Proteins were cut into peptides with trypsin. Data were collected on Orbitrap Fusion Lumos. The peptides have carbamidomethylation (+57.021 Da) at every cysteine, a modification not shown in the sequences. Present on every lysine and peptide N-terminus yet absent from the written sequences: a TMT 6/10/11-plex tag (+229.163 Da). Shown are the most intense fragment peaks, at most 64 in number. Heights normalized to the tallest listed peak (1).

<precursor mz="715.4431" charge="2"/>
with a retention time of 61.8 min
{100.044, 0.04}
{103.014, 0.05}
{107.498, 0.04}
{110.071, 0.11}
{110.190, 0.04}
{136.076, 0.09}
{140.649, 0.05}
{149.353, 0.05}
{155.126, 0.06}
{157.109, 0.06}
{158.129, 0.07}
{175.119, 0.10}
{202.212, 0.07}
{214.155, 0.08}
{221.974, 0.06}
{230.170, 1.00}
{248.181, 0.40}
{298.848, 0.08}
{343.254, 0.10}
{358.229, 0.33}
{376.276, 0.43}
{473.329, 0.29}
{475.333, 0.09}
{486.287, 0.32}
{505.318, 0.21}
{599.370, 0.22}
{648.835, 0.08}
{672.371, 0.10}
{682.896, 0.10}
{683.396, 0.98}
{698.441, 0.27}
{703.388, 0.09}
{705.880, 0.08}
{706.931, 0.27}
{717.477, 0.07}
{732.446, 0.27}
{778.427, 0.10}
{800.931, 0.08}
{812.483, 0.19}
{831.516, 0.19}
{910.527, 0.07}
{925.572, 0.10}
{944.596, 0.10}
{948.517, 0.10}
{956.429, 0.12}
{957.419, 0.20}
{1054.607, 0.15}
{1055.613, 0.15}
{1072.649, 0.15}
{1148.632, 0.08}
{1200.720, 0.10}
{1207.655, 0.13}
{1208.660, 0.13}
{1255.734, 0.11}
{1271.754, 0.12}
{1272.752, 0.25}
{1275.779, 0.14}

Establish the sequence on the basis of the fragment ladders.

Given a precursor m/z of 715.4431 and a charge of 2+, the neutral mass equals 1428.872 Da.

y series, read from the C-terminus, beginning at water plus a proton (19.018):
y1 376.276: +357.258 = K(+229.16)
y2 505.318: +129.042 = E
y4 732.446: +227.128 = a gap that may be A + R, or L/I + N, or Q + V (this step gives no order)
y5 831.516: +99.070 = V
y6 944.596: +113.080 = L/I
y7 1072.649: +128.053 = Q
Delta mass, final y ion to intact peptide (MH+): 357.23 = Q with the terminal +229.16

b series | from N-terminus | start H+ (1.007):
b1 358.229: +357.222 = Q with the terminal +229.16
b2 486.287: +128.058 = Q
b3 599.370: +113.083 = L/I
b4 698.441: +99.071 = V
b5 812.483: +114.042 = N
b6 925.572: +113.089 = L/I
b7 1054.607: +129.035 = E
MH+ less water exceeds the last b ion by 357.26, corresponding to K(+229.16)

Result: QQLVNLEK, 1428.871 Da (calculated). The ladders do not distinguish L from I.

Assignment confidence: 99%
Fragment assignments: tag ion = 230.17; b1 = 358.23; y1 = 376.28; b2 = 486.29; y2 = 505.32; b3 = 599.37; b4 = 698.44; precursor-NH3^2 = 706.93; y4 = 732.45; b5 = 812.48; y5 = 831.52; b6 = 925.57; y6 = 944.60; b7 = 1054.61; b7 isotope = 1055.61; y7 = 1072.65